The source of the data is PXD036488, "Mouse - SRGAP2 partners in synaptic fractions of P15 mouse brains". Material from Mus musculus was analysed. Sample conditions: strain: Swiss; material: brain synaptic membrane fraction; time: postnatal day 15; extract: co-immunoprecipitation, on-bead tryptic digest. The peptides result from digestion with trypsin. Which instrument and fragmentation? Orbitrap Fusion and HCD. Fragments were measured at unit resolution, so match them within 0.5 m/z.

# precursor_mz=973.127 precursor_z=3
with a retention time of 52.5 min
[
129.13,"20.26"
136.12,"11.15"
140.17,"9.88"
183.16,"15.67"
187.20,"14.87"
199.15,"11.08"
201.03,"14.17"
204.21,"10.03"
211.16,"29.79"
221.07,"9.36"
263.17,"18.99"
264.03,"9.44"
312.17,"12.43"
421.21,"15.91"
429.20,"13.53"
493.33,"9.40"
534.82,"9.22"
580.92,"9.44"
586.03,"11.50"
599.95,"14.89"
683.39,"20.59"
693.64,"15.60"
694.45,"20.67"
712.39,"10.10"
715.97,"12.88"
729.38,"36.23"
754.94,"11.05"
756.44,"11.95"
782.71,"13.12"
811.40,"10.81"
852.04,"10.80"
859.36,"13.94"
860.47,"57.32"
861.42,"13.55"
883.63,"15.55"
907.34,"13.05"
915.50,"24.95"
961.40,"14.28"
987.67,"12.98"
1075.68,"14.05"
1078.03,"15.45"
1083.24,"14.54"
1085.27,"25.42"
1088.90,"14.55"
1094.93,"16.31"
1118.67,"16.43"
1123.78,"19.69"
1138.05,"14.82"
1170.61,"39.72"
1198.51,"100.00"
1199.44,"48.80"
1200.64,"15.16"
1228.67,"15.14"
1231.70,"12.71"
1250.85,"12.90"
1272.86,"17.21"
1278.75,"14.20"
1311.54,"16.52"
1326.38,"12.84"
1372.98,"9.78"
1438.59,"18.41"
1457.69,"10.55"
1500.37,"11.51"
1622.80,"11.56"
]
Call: VVGGRENGSDNLPPSPGSGDQTLPDHAPF (prob. 0.90)
Elemental formula: C124H189N37O45; Calculated monoisotopic mass: 2916.3638 Da; Bonds covered: 9 of 28; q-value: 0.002; From protein: Tumor protein D54 (Tpd52l2, Q9CYZ2); Measured neutral mass: 2916.359 Da; Residues whose order the peaks leave open: G3-N7, G8-N11, P14-S15, P16-L23, D25-A27, P28-F29
Fragment ions:
[
129.13,"20.26" none
136.12,"11.15" none
140.17,"9.88" none
183.16,"15.67" none
187.20,"14.87" none
199.15,"11.08" b2
201.03,"14.17" none
204.21,"10.03" none
211.16,"29.79" none
221.07,"9.36" none
263.17,"18.99" y2
264.03,"9.44" none
312.17,"12.43" none
421.21,"15.91" none
429.20,"13.53" none
493.33,"9.40" none
534.82,"9.22" none
580.92,"9.44" none
586.03,"11.50" y5
599.95,"14.89" b12²⁺
683.39,"20.59" y6
693.64,"15.60" none
694.45,"20.67" none
712.39,"10.10" b7
715.97,"12.88" none
729.38,"36.23" none
754.94,"11.05" none
756.44,"11.95" none
782.71,"13.12" none
811.40,"10.81" none
852.04,"10.80" none
859.36,"13.94" none
860.47,"57.32" y17²⁺
861.42,"13.55" none
883.63,"15.55" none
907.34,"13.05" y27³⁺
915.50,"24.95" none
961.40,"14.28" none
987.67,"12.98" none
1075.68,"14.05" none
1078.03,"15.45" none
1083.24,"14.54" none
1085.27,"25.42" b11
1088.90,"14.55" none
1094.93,"16.31" none
1118.67,"16.43" none
1123.78,"19.69" none
1138.05,"14.82" none
1170.61,"39.72" a12
1198.51,"100.00" b12
1199.44,"48.80" b12 13C
1200.64,"15.16" none
1228.67,"15.14" none
1231.70,"12.71" none
1250.85,"12.90" none
1272.86,"17.21" none
1278.75,"14.20" none
1311.54,"16.52" none
1326.38,"12.84" none
1372.98,"9.78" none
1438.59,"18.41" y14
1457.69,"10.55" none
1500.37,"11.51" none
1622.80,"11.56" y16
]